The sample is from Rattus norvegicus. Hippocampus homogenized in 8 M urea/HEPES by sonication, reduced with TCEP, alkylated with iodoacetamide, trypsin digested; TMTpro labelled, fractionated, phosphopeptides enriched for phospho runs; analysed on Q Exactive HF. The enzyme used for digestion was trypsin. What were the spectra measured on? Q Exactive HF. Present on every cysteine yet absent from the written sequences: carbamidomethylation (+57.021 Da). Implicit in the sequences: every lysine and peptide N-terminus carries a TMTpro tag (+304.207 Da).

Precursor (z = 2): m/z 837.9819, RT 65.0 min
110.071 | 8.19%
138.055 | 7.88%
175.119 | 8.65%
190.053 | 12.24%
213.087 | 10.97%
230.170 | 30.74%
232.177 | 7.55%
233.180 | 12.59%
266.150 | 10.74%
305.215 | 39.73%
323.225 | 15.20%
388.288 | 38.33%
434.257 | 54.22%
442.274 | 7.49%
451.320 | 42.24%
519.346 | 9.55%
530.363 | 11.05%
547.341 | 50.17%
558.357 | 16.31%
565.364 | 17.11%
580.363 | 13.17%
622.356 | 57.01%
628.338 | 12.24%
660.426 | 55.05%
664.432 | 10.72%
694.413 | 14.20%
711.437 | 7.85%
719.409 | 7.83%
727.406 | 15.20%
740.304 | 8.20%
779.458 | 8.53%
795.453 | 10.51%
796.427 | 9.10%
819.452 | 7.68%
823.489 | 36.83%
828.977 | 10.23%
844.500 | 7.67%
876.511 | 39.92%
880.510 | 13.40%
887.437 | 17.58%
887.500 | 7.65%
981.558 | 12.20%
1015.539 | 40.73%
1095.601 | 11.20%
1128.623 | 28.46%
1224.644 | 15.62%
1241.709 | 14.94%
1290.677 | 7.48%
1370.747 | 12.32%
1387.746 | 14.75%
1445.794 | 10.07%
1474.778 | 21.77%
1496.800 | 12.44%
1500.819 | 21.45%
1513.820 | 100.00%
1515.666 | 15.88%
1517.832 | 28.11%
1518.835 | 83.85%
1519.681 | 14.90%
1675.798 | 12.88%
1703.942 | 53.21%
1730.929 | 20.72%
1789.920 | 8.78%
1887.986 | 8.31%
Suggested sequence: EILYGTNEK
Est. probability: 99%
Formula: C63[13C]14H125N13[15N]4O23
Calculated monoisotopic mass: 1673.9485 Da
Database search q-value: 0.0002
Protein match: Calcium binding protein 39 (Cab39, A0A0G2JZH0)
Location: 153-161
Measured neutral mass: 1673.949 Da
Peak identities: intact tag 305.215 | b1+ 434.257 | y1+ 451.320 | a2+ 519.346 | b2+ 547.341 | y2+ 580.363 | b3+ 660.426 | y4+ 795.453 | b4+ 823.489 | precursor-H2O++ 828.977 | b5+ 880.510 | b6+ 981.558 | y6+ 1015.539 | b7+ 1095.601 | y7+ 1128.623 | b8+ 1224.644 | y8+ 1241.709